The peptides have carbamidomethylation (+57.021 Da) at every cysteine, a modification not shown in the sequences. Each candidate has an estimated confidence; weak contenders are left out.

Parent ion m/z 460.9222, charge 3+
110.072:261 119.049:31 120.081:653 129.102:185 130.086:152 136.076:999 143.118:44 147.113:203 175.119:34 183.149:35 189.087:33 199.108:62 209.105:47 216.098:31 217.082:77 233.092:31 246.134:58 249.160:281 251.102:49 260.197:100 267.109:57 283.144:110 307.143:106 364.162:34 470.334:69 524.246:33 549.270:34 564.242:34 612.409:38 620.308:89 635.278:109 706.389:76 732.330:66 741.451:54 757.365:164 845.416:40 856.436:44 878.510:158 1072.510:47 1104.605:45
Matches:
#1 YLPEHEAAPILK (confident, 99%)
Chemical formula: C65H101N15O18; Calculated mass: 1379.7449 Da; Error: -0.1 ppm; Share of listed intensity explained: 58%; From protein: Ribosomal protein S6 kinase (LOC118276245, A0A2H1VUA5); Location: 531-542; Taxon: Spodoptera frugiperda; Measured neutral mass: 1379.745 Da; Stretches of unproven order: Y1-L2, P3-E4, P9-I10
Peak labels:
| m/z | ion |
|---|---|
| 147.113 | y1 |
| 260.197 | y2 |
| 470.334 | y4 |
| 612.409 | y6 |
| 741.451 | y7 |
| 878.510 | y8 |
| 1104.605 | y10 |
| 129.102 | y1-H2O |
| 130.086 | y1-NH3 |
| 249.160 | a2 |
| 267.109 | internal EH |
| 364.162 | internal PEH |
| 564.242 | internal PEHEA |
| 635.278 | internal PEHEAA |
| 110.072 | imm(H) |
| 136.076 | imm(Y) |

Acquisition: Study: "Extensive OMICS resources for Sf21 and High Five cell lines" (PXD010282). Species listed for the study: Spodoptera frugiperda and Trichoplusia ni. Conditions of this sample: strain: Sf21; material: cells; extract: tryptic peptides, high pH reversed-phase prefractionated; method: MaxQuant Andromeda peak list, HCD FTMS. Peptides were generated by digestion with trypsin. Fragments with a clear isotope pattern were recalculated as singly charged ions.